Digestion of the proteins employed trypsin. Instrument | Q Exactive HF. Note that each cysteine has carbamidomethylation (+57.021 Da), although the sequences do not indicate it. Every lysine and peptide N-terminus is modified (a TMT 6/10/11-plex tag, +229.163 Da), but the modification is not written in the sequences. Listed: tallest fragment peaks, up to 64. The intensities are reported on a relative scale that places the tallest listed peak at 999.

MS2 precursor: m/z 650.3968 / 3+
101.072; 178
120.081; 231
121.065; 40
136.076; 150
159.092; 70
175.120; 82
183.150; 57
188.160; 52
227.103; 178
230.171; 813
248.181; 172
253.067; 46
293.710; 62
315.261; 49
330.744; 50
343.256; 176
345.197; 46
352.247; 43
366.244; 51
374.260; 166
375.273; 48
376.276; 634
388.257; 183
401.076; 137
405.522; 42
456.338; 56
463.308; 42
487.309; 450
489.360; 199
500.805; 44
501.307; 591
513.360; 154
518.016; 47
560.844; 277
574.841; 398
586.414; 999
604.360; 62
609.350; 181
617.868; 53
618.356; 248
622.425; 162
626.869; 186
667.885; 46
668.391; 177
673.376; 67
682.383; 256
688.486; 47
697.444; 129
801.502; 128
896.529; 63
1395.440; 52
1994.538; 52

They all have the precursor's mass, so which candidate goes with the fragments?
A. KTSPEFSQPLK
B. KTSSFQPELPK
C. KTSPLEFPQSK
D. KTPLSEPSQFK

A
The counts of b and y ions that match are 10 for A, 7 for B, 4 for C and 2 for D.

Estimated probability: 0.99
Fragment assignments: {"Q immonium": 101.072, "F immonium": 120.081, "internal PE": 227.103, "tag ion": 230.171, "y3++": 293.710, "y1": 376.276, "b3++": 388.257, "y2": 489.360, "b5++": 501.307, "b6++": 574.841, "y3": 586.414, "b7-H2O++": 609.350, "b7++": 618.356, "b8-H2O++": 673.376, "b8++": 682.383, "y4-NH3": 697.444, "y5": 801.502}